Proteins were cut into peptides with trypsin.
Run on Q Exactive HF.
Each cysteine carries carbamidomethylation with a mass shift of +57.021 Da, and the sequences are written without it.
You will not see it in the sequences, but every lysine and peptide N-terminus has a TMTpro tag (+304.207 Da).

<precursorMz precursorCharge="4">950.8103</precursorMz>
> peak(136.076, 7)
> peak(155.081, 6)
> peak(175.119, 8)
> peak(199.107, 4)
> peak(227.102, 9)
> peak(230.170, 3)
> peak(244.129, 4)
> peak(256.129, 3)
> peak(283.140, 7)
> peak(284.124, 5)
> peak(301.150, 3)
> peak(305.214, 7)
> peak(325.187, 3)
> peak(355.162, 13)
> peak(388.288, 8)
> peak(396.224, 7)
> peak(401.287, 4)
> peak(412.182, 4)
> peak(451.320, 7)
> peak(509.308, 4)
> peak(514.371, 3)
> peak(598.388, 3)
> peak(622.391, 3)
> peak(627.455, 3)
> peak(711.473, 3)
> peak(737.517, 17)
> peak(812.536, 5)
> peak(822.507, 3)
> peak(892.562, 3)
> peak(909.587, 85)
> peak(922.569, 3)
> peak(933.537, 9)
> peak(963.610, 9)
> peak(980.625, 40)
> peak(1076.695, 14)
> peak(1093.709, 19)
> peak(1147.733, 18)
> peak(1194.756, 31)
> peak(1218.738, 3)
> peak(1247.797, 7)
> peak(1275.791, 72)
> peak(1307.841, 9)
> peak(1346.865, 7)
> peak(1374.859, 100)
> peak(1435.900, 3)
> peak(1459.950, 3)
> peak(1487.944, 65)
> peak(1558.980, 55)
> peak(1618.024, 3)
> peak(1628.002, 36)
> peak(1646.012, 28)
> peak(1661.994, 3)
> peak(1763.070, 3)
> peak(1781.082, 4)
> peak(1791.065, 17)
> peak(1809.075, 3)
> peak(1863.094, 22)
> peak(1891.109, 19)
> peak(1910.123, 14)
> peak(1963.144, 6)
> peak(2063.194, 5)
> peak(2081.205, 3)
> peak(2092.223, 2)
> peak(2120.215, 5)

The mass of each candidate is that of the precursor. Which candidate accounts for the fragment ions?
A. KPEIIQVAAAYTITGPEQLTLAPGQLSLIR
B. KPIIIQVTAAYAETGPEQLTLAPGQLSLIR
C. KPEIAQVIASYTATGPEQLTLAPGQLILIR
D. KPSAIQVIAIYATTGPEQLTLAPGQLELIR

KPEIAQVIASYTATGPEQLTLAPGQLILIR, listed as C. Matches (b and y ions) = 7 for A, 3 for B, 24 for C and 3 for D.

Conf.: 99%
Marked peaks: immonium Y 136.076; int. GP 155.081; y1 175.119; int. PE-CO 199.107; int. PE 227.102; int. TGP 256.129; int. PGQ 283.140; int. GPE 284.124; intact tag 305.214; int. PEQ 355.162; int. PGQL 396.224; y3 401.287; int. GPEQ 412.182; int. PGQLI 509.308; y4 514.371; int. PGQLIL 622.391; y5 627.455; b1 737.517; y7 812.536; y8-NH3 892.562; y8 909.587; b3 963.610; y9 980.625; b4 1076.695; y10 1093.709; b5 1147.733; y11 1194.756; a6 1247.797; b6 1275.791; y12 1307.841; a7 1346.865; b7 1374.859; y13 1435.900; a8 1459.950; b8 1487.944; b9 1558.980; a10 1618.024; b10-H2O 1628.002; b10 1646.012; y15 1661.994; a11 1781.082; b11-H2O 1791.065; b11 1809.075; y18 1891.109; b12 1910.123; b13-H2O 1963.144